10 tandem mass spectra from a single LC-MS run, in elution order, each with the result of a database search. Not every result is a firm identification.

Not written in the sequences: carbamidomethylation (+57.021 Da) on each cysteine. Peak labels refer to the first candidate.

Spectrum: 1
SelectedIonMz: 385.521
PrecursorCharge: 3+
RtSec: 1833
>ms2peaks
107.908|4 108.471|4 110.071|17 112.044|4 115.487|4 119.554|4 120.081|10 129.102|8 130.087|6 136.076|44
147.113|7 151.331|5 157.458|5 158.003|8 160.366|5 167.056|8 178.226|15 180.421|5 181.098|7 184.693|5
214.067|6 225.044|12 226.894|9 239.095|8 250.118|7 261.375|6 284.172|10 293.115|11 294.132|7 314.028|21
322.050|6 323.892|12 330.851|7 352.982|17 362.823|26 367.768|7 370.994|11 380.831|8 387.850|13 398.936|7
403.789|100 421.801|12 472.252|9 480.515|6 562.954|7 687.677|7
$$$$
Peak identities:
110.07  imm. H
129.10  y1-H2O
130.09  y1-NH3
136.08  imm. Y
147.11  y1
284.17  y2
293.12  b2
472.25  y4
Candidate: YENYISTHK (0.55)

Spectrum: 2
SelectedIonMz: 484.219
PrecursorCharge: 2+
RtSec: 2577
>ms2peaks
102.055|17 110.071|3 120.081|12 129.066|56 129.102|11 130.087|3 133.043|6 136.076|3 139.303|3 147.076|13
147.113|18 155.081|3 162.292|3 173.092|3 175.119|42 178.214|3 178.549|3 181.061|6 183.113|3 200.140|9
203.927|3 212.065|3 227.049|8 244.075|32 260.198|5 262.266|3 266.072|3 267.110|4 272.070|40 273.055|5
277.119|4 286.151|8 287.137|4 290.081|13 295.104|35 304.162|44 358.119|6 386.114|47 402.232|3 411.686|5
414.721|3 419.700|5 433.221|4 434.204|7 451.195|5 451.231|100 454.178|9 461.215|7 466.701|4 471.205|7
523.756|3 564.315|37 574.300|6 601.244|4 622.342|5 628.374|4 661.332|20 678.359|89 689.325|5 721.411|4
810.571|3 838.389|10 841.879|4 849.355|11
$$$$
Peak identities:
102.06  a1
120.08  imm. F
133.04  imm. C(cam)
175.12  y1
272.07  b2-H2O
277.12  FE internal
286.15  y2-H2O
287.14  y2-NH3
290.08  b2
304.16  y2
386.11  b3-H2O
419.70  y6^2
433.22  y3-H2O
434.20  y3-NH3
451.23  y3
564.32  y4
661.33  y5-NH3
678.36  y5
838.39  y6
Candidate: ECNLFER (0.98)

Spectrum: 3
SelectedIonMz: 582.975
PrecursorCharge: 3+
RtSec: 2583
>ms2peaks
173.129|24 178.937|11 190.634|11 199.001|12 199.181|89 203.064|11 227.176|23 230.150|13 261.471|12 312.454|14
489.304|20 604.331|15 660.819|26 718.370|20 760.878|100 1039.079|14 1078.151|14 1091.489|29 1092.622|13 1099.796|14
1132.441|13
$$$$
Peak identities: -
Candidate: none found

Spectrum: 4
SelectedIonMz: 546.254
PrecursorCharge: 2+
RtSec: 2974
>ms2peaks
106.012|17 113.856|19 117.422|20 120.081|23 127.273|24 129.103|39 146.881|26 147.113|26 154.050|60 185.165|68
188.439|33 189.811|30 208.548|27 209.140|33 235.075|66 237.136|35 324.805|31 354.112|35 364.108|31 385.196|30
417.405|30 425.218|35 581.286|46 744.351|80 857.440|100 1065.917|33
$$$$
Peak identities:
120.08  imm. F
235.08  b2
581.29  y4
744.35  y5
857.44  y6
Candidate: SM(+15.99)IYFVCR (0.80)

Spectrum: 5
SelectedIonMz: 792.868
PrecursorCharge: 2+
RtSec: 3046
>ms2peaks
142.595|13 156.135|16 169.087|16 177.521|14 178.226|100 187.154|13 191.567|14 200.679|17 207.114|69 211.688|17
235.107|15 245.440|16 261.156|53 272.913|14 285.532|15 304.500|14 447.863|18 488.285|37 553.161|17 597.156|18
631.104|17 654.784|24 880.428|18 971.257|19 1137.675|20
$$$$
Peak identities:
207.11  a2
235.11  b2
261.16  y2
488.29  y4
Candidate: SFNDENNYLNINK (0.70)

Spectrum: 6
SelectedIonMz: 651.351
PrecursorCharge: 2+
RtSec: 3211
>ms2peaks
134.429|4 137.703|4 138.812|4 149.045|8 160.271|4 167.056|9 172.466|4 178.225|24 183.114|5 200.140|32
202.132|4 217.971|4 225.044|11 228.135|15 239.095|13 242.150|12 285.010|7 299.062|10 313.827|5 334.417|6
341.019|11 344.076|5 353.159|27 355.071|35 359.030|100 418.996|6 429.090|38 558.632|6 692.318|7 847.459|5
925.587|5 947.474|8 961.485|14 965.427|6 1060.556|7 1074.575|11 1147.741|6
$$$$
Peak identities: -
Candidate: no confident match

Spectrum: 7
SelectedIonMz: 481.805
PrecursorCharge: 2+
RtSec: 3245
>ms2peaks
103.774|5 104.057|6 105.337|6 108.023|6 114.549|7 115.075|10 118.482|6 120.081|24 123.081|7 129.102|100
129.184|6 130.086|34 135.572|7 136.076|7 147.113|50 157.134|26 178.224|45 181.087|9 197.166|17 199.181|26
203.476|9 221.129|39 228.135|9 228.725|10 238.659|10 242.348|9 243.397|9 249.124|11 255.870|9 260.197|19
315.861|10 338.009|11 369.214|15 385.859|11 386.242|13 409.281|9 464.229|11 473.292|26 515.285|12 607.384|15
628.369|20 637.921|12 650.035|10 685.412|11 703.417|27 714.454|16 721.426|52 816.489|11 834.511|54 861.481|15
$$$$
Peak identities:
120.08  imm. F
129.10  y1-H2O
130.09  y1-NH3
147.11  y1
260.20  y2
473.29  precursor-NH3^2
607.38  y5
703.42  b6
721.43  y6
834.51  y7
Candidate: KLNLSFLK (0.95)

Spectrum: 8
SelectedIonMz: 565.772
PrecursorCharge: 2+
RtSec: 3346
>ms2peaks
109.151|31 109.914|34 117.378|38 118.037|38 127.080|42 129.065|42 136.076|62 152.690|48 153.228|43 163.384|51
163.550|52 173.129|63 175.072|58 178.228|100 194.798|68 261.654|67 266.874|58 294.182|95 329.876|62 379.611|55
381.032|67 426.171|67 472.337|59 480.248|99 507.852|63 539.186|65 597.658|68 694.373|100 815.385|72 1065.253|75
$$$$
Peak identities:
175.07  b2
294.18  y2
480.25  y4
694.37  y6
Candidate: SSDFTIGEFK (0.70)

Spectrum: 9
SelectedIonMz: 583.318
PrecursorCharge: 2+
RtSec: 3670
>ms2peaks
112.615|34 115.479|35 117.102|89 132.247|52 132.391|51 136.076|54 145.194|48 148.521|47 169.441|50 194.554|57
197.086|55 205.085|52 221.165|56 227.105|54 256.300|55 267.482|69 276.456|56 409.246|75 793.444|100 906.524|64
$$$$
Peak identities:
136.08  imm. Y
409.25  y3
793.44  y7
906.52  y8
Candidate: VCLGDIVYVK (0.80)

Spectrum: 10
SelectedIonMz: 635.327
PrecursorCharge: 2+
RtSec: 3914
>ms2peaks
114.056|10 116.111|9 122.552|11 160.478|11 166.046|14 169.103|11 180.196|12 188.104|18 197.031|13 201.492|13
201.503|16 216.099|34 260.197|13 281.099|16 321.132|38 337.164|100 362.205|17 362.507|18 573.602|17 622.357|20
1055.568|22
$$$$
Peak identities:
188.10  a2
216.10  b2
362.21  y3
622.36  y5
Candidate: NTDFGILFTNK (0.75)

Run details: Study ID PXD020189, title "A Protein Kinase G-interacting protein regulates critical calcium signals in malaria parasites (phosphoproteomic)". Material from Plasmodium berghei ANKA was analysed. Sample conditions: strain: ANKA. The digesting enzyme was trypsin. Acquisition instrument: Orbitrap Fusion Lumos.